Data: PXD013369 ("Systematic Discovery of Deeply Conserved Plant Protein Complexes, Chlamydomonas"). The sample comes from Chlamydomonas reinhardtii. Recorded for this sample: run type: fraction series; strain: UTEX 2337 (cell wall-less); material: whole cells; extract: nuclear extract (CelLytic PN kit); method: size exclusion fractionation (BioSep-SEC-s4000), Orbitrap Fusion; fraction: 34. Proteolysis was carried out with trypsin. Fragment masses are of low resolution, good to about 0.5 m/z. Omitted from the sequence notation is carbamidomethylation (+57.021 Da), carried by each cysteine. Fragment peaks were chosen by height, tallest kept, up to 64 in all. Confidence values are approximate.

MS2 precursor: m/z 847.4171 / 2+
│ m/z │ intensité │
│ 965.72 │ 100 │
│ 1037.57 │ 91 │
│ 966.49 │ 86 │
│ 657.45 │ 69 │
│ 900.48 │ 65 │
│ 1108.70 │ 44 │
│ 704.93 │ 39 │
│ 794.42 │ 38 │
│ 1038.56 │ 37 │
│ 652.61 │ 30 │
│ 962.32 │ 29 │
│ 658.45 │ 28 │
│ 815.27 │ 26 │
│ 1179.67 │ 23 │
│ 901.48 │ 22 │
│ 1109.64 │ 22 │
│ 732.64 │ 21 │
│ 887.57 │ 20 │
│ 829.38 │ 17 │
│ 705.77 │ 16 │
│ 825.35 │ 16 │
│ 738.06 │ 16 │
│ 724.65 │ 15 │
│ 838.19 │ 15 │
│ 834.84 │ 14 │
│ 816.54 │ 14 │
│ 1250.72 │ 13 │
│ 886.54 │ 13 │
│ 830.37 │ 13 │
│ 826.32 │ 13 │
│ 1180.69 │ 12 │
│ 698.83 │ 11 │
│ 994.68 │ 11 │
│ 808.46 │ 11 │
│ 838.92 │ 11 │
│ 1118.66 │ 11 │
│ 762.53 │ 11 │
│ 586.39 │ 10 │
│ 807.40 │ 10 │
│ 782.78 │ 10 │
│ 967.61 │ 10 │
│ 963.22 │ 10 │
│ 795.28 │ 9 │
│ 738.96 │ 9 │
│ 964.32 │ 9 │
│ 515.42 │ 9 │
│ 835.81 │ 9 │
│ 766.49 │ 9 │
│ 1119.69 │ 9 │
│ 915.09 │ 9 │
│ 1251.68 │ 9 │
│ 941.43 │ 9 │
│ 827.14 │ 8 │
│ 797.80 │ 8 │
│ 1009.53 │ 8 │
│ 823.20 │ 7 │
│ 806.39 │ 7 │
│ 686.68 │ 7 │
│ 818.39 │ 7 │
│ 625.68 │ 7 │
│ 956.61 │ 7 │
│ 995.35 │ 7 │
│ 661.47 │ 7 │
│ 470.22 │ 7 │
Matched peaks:
mz,ion
515.42,b6
586.39,b7
657.45,y6 or b8
661.47,y13(2+)
732.64,y15(2+)
766.49,a9
794.42,b9
795.28,b9 isotope
900.48,y8
901.48,y8 isotope
1009.53,a11
1037.57,y9
1038.56,y9 isotope
1108.70,y10
1109.64,y10 isotope
1179.67,y11
1180.69,y11 isotope
1250.72,y12
1251.68,y12 isotope
Ranked matches:
  VMAAAAAAHGWPAGAWR - very high
Elemental formula: C77H112N24O18S; Calculated mass: 1692.8307 Da; Mass error: -6.5 ppm; Cleavages seen: 7 of 16; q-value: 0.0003; Protein: Argonaute-like protein (CHLRE_04g214250v5, A0A2K3DTU5); Position in protein: 233-249; Protein's organism: Chlamydomonas reinhardtii